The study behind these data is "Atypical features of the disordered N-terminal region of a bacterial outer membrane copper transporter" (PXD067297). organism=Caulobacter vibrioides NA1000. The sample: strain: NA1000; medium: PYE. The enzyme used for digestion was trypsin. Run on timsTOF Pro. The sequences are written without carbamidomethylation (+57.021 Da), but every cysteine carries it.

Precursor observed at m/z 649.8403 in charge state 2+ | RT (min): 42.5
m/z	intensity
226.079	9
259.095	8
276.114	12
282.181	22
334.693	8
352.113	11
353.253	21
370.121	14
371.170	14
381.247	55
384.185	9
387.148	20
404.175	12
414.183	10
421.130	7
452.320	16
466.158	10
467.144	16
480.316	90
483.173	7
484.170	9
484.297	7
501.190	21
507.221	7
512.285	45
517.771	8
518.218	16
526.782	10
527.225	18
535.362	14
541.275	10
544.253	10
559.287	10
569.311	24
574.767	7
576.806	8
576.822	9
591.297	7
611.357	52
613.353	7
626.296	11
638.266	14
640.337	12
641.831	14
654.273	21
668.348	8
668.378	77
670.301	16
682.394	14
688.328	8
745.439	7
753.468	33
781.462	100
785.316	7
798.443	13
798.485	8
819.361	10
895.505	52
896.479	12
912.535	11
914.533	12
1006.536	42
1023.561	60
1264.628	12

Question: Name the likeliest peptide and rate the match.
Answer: {"VPLAVMGLNQQE": "firm"}

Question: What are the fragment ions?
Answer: 781.462 b8+ | 480.316 b5+ | 668.378 b7+ | 1023.561 b10+ | 381.247 b4+ | 611.357 b6+ | 895.505 b9+ | 512.285 internal PLAVM | 1006.536 b10-NH3+ | 753.468 a8+ | 569.311 internal PLAVMG | 282.181 internal PLA | 353.253 a4+ | 501.190 y4-NH3+ | 387.148 y3-NH3+ | 452.320 a5+ | 518.218 y4+ | 404.175 y3+ | 276.114 y2+ | 819.361 y7+ | 259.095 y2-NH3+ | 688.328 y6+

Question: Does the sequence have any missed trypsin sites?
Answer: None were missed.

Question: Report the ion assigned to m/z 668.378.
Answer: You are looking at b7+ at m/z 668.378, which corresponds to the first 7 residues (VPLAVMG), charge 1+.

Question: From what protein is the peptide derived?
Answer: SapC surface layer protein (CCNA_00215, A0A0H3C4Q7), residues 73 to 84.

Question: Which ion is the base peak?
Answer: Identity of m/z 781.462: b8+ - the first 8 residues (VPLAVMGL), charge 1+.